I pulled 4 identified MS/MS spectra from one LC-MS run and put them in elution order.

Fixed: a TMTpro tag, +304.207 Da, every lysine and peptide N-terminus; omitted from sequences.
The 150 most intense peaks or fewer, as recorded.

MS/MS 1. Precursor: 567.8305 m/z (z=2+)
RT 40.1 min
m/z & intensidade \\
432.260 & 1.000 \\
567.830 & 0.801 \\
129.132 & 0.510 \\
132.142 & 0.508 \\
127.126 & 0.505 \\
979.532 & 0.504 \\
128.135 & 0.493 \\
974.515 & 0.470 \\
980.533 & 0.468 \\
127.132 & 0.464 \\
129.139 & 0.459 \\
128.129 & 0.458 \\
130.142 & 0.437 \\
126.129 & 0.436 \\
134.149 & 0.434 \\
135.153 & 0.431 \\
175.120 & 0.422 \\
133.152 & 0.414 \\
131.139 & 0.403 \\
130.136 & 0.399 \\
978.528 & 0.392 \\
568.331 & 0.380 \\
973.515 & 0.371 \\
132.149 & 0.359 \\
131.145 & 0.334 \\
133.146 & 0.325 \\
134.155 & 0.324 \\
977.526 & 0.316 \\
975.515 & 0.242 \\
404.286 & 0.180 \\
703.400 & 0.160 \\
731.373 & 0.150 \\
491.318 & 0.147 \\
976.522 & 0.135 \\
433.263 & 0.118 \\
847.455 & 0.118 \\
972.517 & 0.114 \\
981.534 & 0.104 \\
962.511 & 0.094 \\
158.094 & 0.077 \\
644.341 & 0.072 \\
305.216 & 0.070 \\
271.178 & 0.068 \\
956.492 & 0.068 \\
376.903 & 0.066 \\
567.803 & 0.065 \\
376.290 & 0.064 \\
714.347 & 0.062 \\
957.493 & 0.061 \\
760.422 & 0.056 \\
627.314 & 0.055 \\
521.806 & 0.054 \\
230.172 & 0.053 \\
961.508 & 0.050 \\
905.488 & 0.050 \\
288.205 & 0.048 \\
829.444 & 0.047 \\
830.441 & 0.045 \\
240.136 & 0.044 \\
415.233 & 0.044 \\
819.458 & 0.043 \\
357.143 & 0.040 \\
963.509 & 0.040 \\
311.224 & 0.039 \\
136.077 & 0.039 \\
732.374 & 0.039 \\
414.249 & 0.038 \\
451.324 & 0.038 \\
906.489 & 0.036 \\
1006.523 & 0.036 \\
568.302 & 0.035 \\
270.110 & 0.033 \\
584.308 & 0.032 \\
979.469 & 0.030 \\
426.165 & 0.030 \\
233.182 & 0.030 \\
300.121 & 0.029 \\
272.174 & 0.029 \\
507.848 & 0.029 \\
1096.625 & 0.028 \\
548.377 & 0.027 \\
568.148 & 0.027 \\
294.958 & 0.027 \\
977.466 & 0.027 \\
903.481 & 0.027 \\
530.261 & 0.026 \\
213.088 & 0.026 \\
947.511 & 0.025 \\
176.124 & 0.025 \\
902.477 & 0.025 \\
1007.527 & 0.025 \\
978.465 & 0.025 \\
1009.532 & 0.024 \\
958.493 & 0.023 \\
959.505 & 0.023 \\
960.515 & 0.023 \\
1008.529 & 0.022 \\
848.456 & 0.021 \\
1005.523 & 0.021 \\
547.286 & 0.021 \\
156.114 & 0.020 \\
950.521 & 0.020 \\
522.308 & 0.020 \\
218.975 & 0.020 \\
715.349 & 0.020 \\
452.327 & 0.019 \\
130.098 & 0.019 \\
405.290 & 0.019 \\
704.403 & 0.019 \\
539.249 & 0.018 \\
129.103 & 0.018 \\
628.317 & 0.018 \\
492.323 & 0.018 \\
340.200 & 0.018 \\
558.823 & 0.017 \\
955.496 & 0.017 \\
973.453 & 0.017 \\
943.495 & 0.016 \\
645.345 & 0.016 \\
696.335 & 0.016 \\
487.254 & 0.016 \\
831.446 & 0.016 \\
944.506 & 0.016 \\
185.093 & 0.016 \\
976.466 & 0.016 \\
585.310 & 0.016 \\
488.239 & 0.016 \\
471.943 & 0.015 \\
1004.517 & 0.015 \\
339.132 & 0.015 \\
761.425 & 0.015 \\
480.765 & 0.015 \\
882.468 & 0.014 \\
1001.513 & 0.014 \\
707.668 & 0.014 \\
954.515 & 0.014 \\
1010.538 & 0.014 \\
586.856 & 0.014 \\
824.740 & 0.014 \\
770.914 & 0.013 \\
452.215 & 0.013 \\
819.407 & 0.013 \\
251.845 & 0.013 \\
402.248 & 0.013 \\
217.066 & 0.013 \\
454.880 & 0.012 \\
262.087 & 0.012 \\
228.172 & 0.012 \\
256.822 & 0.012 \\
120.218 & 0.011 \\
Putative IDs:
  VSPDGSLR | very high
Modifications: only the fixed ones
Calculated mass: 1133.6365 Da
Mass error: +8.7 ppm
Source protein: Teneurin-1 (Tenm1, Q9WTS4)
Ions assigned:
175.120,y1
288.205,y2
432.260,y4
547.286,y5
644.341,y6
731.373,y7
404.286,b1
491.318,b2
703.400,b4
760.422,b5
847.455,b6
158.094,y1-NH3
271.178,y2-NH3
414.249,y4-H2O
415.233,y4-NH3
530.261,y5-NH3
627.314,y6-NH3
714.347,y7-NH3
829.444,b6-H2O
376.290,a1
819.458,a6
558.823,parent-H2O²⁺
567.830,parent²⁺
185.093,int. SP
213.088,int. PD
270.110,int. PDG
300.121,int. SPD
357.143,int. SPDG
305.216,cleaved tag
126.129,reporter
127.126,reporter
127.132,reporter
128.129,reporter
128.135,reporter
129.132,reporter
129.139,reporter
130.136,reporter
130.142,reporter
131.139,reporter
131.145,reporter
132.142,reporter
132.149,reporter
133.146,reporter
133.152,reporter
134.149,reporter
134.155,reporter
135.153,reporter
176.124,y1 M+1
405.290,b1 M+1
433.263,y4 M+1
492.323,b2 M+1
568.331,parent²⁺ M+1
628.317,y6-NH3 M+1
645.345,y6 M+1
704.403,b4 M+1
715.349,y7-NH3 M+1
732.374,y7 M+1
761.425,b5 M+1
830.441,b6-H2O M+1
831.446,b6-H2O M+2
848.456,b6 M+1

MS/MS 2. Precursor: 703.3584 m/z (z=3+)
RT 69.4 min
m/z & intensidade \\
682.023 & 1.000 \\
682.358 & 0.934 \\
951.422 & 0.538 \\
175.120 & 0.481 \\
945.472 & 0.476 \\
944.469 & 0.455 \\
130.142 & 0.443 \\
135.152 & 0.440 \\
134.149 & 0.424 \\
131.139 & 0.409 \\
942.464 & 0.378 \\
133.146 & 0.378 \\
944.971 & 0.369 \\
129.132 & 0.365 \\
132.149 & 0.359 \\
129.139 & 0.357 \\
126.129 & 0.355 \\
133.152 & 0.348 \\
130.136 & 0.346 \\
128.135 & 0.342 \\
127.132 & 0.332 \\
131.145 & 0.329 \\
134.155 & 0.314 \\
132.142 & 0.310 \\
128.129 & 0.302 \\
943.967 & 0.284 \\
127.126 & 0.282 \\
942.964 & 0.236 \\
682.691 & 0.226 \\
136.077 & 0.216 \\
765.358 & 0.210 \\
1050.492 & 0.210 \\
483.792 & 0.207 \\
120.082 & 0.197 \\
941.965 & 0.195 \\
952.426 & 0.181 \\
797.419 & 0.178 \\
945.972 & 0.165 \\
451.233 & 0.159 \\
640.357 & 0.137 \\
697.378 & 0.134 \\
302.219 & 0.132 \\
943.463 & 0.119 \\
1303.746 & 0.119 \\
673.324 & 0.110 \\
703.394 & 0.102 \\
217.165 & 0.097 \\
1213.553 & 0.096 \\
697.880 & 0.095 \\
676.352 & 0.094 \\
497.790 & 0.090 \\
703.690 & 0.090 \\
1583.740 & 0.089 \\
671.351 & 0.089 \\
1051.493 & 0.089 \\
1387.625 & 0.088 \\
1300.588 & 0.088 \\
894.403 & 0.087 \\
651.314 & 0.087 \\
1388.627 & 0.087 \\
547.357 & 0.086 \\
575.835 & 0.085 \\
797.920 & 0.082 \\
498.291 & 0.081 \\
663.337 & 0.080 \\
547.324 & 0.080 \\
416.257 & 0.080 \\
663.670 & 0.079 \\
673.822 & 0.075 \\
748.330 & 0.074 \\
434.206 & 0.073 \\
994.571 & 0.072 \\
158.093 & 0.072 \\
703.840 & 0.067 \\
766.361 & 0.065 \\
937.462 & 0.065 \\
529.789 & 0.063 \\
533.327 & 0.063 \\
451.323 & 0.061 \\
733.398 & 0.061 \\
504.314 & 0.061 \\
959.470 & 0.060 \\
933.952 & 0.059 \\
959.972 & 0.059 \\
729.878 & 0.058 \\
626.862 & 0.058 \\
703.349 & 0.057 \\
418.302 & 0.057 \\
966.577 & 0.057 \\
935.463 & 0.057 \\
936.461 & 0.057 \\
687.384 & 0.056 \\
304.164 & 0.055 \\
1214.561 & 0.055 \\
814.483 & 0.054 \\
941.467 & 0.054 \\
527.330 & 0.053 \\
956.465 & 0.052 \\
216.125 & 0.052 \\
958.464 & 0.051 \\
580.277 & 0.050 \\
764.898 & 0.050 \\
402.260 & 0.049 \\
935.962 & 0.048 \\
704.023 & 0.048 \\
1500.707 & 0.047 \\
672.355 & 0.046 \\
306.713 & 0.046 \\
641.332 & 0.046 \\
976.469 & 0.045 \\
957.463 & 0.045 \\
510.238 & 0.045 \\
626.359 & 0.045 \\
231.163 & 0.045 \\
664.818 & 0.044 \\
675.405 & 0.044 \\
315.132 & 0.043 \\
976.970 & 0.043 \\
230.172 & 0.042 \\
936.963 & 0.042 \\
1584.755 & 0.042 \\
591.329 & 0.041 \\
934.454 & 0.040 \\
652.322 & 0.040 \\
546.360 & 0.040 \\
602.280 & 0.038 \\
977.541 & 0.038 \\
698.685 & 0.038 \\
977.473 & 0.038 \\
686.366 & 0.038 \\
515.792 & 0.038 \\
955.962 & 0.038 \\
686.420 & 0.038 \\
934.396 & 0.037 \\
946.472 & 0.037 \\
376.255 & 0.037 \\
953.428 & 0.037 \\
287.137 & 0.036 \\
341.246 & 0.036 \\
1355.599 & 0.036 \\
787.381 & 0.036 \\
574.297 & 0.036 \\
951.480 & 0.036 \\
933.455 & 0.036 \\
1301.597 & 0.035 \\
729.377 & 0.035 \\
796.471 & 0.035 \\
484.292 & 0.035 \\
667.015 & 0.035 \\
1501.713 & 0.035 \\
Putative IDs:
  RM(+15.99)ISSYVGENAEFER | very high
Modifications: oxidation on M2
Calculated mass: 2107.0329 Da
Mass error: +9.7 ppm
Source protein: Succinyl-CoA:3-ketoacid coenzyme A transferase 1, mitochondrial (Oxct1, Q9D0K2)
Ions assigned:
175.120,y1
304.164,y2
451.233,y3
580.277,y4
651.314,y5
765.358,y6
894.403,y7
951.422,y8
1050.492,y9
1213.553,y10
1300.588,y11
1387.625,y12
1500.707,y13
231.163,b1²⁺
529.789,b6²⁺
729.377,b10²⁺
764.898,b11²⁺
158.093,y1-NH3
287.137,y2-NH3
434.206,y3-NH3
748.330,y6-NH3
934.396,y8-NH3
1583.740,y14-CH4SO
591.329,b2-NH3
994.571,b6-CH4SO
958.464,b14-H2O²⁺
682.023,parent-CH4SO³⁺
315.132,int. ENA
120.082,Imm-F
136.077,Imm-Y
126.129,reporter
127.126,reporter
127.132,reporter
128.129,reporter
128.135,reporter
129.132,reporter
129.139,reporter
130.136,reporter
130.142,reporter
131.139,reporter
131.145,reporter
132.142,reporter
132.149,reporter
133.146,reporter
133.152,reporter
134.149,reporter
134.155,reporter
135.152,reporter
652.322,y5 M+1
682.358,parent-CH4SO³⁺ M+1
682.691,parent-CH4SO³⁺ M+2
729.878,b10²⁺ M+1
766.361,y6 M+1
952.426,y8 M+1
953.428,y8 M+2
1051.493,y9 M+1
1214.561,y10 M+1
1301.597,y11 M+1
1388.627,y12 M+1
1501.713,y13 M+1
1584.755,y14-CH4SO M+1

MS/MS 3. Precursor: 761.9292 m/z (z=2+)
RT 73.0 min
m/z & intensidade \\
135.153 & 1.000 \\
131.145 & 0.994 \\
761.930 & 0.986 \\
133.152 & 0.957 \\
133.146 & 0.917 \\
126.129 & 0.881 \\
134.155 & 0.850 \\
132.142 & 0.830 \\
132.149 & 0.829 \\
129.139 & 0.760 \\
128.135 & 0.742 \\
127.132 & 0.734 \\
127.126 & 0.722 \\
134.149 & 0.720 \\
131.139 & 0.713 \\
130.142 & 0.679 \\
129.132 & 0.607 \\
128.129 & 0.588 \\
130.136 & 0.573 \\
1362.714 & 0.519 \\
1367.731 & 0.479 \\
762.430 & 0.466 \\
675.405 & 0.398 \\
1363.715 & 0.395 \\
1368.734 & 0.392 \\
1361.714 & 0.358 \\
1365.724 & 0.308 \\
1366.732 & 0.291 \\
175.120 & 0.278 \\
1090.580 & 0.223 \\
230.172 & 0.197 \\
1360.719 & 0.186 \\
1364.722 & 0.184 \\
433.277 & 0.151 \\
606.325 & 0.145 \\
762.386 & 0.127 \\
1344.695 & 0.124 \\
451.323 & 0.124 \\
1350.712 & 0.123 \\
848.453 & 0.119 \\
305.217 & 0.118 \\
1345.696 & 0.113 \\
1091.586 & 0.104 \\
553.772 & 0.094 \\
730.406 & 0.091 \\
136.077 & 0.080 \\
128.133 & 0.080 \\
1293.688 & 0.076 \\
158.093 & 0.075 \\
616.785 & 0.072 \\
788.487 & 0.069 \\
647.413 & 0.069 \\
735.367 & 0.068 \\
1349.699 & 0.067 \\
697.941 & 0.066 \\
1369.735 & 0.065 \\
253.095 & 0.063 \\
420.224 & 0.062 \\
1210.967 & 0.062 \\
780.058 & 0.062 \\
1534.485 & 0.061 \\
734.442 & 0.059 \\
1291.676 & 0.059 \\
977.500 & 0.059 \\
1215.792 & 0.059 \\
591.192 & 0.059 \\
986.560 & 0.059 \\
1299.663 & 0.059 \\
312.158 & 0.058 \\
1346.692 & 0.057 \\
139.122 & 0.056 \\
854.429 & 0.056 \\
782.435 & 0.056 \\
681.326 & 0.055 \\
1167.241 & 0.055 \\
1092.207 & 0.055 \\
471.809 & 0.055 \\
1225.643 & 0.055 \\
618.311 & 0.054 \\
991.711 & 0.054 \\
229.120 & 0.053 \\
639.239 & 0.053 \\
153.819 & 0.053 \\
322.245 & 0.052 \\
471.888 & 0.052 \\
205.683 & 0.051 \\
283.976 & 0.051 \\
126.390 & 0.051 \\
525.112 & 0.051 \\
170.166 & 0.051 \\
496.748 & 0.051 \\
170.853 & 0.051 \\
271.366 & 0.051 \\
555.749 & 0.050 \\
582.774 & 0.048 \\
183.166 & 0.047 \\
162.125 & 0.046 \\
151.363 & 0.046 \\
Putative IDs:
  QLELESVSSAR | very high
Modifications: only the fixed ones
Calculated mass: 1521.8323 Da
Mass error: +7.6 ppm
Source protein: SH2B adapter protein 3 (Sh2b3, O09039)
Ions assigned:
175.120,y1
420.224,y4
606.325,y6
735.367,y7
848.453,y8
977.500,y9
1090.580,y10
433.277,b1
675.405,b3
788.487,b4
158.093,y1-NH3
986.560,b6-H2O
647.413,a3
761.930,parent²⁺
305.217,cleaved tag
126.129,reporter
127.126,reporter
127.132,reporter
128.129,reporter
128.133,reporter
128.135,reporter
129.132,reporter
129.139,reporter
130.136,reporter
130.142,reporter
131.139,reporter
131.145,reporter
132.142,reporter
132.149,reporter
133.146,reporter
133.152,reporter
134.149,reporter
134.155,reporter
135.153,reporter
762.430,parent²⁺ M+1
1091.586,y10 M+1

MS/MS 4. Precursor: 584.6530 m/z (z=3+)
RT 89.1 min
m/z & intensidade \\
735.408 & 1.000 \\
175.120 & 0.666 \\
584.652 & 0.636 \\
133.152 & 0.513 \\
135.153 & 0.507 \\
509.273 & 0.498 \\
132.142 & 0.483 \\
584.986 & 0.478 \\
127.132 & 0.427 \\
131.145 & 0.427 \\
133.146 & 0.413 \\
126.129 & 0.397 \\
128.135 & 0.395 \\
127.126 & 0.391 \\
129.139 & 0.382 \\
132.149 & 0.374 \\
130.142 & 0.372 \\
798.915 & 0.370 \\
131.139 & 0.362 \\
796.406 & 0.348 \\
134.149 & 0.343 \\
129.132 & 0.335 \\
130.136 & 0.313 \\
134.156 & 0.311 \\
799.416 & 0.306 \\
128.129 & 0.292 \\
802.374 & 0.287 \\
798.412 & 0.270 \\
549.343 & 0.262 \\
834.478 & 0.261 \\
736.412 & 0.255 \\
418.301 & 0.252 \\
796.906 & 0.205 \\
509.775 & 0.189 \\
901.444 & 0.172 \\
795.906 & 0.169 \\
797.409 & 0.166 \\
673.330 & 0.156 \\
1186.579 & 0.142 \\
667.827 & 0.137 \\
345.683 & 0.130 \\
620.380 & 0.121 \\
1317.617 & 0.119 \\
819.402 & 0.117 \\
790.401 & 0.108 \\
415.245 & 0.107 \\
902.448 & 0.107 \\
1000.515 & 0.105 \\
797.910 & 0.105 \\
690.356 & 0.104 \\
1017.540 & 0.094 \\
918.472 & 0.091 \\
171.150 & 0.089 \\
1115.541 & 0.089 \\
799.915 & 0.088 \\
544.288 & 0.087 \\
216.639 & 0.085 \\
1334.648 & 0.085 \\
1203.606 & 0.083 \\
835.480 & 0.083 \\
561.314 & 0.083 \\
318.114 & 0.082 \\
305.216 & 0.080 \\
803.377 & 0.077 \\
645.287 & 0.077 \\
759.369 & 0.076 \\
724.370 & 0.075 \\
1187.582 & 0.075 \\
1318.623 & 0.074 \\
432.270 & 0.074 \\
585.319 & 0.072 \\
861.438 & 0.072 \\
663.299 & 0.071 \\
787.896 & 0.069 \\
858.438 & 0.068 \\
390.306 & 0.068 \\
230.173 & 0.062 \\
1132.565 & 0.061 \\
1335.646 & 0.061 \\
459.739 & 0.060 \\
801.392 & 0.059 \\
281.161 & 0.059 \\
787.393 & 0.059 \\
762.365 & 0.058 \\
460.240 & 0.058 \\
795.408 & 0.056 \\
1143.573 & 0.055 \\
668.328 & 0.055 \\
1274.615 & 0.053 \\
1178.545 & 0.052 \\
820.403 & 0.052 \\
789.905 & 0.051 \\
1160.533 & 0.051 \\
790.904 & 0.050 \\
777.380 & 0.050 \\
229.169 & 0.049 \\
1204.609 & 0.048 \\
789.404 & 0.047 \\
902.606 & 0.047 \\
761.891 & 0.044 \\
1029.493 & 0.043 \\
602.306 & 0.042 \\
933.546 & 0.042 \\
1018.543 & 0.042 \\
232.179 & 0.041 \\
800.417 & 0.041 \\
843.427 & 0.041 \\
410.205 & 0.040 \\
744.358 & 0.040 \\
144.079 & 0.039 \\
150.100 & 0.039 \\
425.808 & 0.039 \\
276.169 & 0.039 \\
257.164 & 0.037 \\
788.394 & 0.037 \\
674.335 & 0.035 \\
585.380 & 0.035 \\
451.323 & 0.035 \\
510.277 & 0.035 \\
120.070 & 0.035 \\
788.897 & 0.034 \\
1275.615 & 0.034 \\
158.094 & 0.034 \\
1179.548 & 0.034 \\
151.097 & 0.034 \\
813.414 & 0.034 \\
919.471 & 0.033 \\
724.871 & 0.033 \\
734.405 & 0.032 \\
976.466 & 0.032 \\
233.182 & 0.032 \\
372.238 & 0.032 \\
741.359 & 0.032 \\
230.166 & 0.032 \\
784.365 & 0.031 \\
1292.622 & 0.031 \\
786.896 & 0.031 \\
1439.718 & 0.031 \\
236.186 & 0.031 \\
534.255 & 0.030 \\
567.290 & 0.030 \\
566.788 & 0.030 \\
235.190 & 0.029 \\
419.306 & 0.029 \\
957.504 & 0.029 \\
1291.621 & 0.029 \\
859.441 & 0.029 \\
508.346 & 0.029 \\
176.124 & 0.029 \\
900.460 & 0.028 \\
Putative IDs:
  LMADVVEEETRR | very high
Modifications: only the fixed ones
Calculated mass: 1750.9208 Da
Mass error: +9.3 ppm
Source protein: mRNA-decapping enzyme 1A (Dcp1a, Q91YD3)
Ions assigned:
175.120,y1
432.270,y3
216.639,y3²⁺
561.314,y4
281.161,y4²⁺
690.356,y5
345.683,y5²⁺
819.402,y6
410.205,y6²⁺
918.472,y7
459.739,y7²⁺
1017.540,y8
509.273,y8²⁺
1132.565,y9
566.788,y9²⁺
1203.606,y10
602.306,y10²⁺
1334.648,y11
667.827,y11²⁺
418.301,b1
549.343,b2
620.380,b3
735.408,b4
834.478,b5
933.546,b6
158.094,y1-NH3
415.245,y3-NH3
544.288,y4-NH3
673.330,y5-NH3
801.392,y6-H2O
802.374,y6-NH3
900.460,y7-H2O
901.444,y7-NH3
1000.515,y8-NH3
1115.541,y9-NH3
1186.579,y10-NH3
1317.617,y11-NH3
390.306,a1
584.652,parent³⁺
318.114,int. MAD
305.216,cleaved tag
126.129,reporter
127.126,reporter
127.132,reporter
128.129,reporter
128.135,reporter
129.132,reporter
129.139,reporter
130.136,reporter
130.142,reporter
131.139,reporter
131.145,reporter
132.142,reporter
132.149,reporter
133.146,reporter
133.152,reporter
134.149,reporter
134.156,reporter
135.153,reporter
176.124,y1 M+1
419.306,b1 M+1
460.240,y7²⁺ M+1
509.775,y8²⁺ M+1
510.277,y8²⁺ M+2
567.290,y9²⁺ M+1
584.986,parent³⁺ M+1
585.319,parent³⁺ M+2
668.328,y11²⁺ M+1
674.335,y5-NH3 M+1
736.412,b4 M+1
803.377,y6-NH3 M+1
820.403,y6 M+1
835.480,b5 M+1
902.448,y7-NH3 M+1
919.471,y7 M+1
1018.543,y8 M+1
1187.582,y10-NH3 M+1
1204.609,y10 M+1
1318.623,y11-NH3 M+1
1335.646,y11 M+1

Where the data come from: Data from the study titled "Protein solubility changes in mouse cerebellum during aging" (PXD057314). The biological source of the sample is Mus musculus. The sample: run type: fraction series; material: cerebellum; fraction: 54. The peptides come from proteins digested with trypsin. Fragment spectra were generated by HCD and measured on Orbitrap Exploris 480.